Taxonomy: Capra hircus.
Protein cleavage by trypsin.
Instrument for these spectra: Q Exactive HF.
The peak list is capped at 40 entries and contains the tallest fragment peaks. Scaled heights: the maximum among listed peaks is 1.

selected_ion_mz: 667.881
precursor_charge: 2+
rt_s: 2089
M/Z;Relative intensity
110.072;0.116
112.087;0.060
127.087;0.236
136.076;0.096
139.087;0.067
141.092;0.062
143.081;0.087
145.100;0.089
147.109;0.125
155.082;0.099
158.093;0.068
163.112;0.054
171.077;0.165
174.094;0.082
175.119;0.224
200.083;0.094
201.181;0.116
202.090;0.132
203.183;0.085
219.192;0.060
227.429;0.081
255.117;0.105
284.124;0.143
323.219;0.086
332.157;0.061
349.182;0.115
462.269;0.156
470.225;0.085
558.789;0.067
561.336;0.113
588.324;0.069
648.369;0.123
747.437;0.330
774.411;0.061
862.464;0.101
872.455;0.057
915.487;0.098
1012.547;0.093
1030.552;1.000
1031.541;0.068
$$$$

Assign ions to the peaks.
175.12 y1 | 349.18 y3 | 462.27 y4 | 561.34 y5 | 648.37 y6 | 747.44 y7 | 862.46 y8 | 588.32 b3 | 158.09 y1-NH3 | 332.16 y3-NH3 | 915.49 y9-H2O | 112.09 immonium R-NH3

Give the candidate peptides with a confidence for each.
[iTRAQ8plex]-PADVSVISSR
How sure: 0.99